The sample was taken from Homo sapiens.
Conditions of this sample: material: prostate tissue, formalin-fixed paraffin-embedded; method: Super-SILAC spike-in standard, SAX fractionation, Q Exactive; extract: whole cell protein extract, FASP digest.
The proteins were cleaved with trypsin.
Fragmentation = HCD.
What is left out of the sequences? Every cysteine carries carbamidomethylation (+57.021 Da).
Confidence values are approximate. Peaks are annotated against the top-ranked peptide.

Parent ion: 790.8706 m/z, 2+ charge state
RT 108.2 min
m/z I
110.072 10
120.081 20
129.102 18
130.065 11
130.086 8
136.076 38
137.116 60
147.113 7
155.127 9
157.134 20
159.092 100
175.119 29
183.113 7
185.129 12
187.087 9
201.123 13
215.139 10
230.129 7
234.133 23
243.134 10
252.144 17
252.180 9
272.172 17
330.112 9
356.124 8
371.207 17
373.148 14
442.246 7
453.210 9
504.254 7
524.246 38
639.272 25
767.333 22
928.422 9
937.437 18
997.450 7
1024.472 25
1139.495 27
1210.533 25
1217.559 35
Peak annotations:
175.119	y1 +R
453.210	y3 +YD
524.246	y4 +A
639.272	y5 +N[+0.9840]
767.333	y6 +Q
937.437	y8 +GI
1024.472	y9 +S
1139.495	y10 +D
1210.533	y11 +A
185.129	b2 +AL
371.207	b3 +W
442.246	b4 +A
157.134	a2
373.148	internal WAD
136.076	Y immonium
159.092	W immonium
Interpretation: ALWADSGIQN[+0.9840]AYDR (prob. 99%)
Modifications: deamidation on N10
Calculated monoisotopic mass: 1579.7267 Da
Error: -0.0 ppm
Share of listed intensity explained: 56%
Cleavages seen: 10 of 13
Neutral mass: 1579.727 Da
Order not shown by the fragments: A1-L2, G7-I8, Y12-D13